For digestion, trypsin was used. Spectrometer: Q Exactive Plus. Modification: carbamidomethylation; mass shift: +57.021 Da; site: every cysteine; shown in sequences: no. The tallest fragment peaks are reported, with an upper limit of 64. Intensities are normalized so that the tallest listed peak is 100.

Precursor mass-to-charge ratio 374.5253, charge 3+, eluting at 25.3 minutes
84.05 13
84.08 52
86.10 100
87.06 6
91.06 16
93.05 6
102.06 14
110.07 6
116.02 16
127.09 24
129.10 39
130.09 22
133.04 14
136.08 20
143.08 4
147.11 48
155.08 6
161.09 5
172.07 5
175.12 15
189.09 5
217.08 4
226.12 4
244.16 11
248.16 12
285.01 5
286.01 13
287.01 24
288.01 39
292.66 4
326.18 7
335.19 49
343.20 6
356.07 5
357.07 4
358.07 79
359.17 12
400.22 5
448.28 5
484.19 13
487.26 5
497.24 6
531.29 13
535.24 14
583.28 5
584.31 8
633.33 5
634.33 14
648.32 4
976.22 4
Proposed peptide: KDVGNCISTK, 0.99
Modifications: only the fixed ones
Theoretical neutral mass: 1120.5547 Da
Matched intensity: 45%
Backbone bonds with an ion: 7 of 9
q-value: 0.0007
Neutral mass: 1120.554 Da
Residues the ladder does not order: D2-V3, N5-C6
Fragment matches:
ion	m/z
imm K-NH3	84.08
imm L/I	86.10
imm N	87.06
y1-H2O	129.10
y1-NH3	130.09
imm C(cam)	133.04
y1	147.11
b2-H2O	226.12
y2	248.16
y3	335.19
b3	343.20
b4	400.22
y4	448.28
y9^2+	497.24